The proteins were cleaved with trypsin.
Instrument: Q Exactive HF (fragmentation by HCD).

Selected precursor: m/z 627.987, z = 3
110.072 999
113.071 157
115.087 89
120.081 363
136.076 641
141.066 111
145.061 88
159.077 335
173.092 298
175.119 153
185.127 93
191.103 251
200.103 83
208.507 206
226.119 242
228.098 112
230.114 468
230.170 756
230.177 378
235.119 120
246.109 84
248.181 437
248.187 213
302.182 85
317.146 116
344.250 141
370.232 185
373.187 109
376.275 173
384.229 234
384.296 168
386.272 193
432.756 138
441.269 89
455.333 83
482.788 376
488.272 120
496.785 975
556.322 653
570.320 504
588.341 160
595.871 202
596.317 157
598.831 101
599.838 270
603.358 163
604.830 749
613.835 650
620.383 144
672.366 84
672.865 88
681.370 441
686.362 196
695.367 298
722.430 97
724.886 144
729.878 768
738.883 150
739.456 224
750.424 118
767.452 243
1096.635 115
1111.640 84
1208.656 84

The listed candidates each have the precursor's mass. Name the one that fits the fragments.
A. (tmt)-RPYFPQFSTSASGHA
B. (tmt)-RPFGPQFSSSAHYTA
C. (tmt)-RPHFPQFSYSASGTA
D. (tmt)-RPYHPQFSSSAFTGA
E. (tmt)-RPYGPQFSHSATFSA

C, peptide (tmt)-RPHFPQFSYSASGTA.

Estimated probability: 99%
What each peak is: 191.103 (y2); 386.272 (b1); 620.383 (b3); 767.452 (b4); 384.229 (b4++); 432.756 (b5++); 496.785 (b6++); 570.320 (b7++); 613.835 (b8++); 695.367 (b9++); 738.883 (b10++); 173.092 (y2-H2O); 230.114 (y3-H2O); 317.146 (y4-H2O); 603.358 (b3-NH3); 302.182 (b3-NH3++); 750.424 (b4-NH3); 488.272 (b6-NH3++); 1208.656 (b8-H2O); 604.830 (b8-H2O++); 686.362 (b9-H2O++); 729.878 (b10-H2O++); 455.333 (a2); 739.456 (a4); 141.066 (internal-SA-H2O); 145.061 (internal-SG); 159.077 (internal-SA); 226.119 (internal-PQ); 228.098 (internal-SAS-H2O); 235.119 (internal-PH); 246.109 (internal-SAS); 373.187 (internal-FPQ); 110.072 (imm. H); 120.081 (imm. F); 136.076 (imm. Y); 230.170 (intact tag)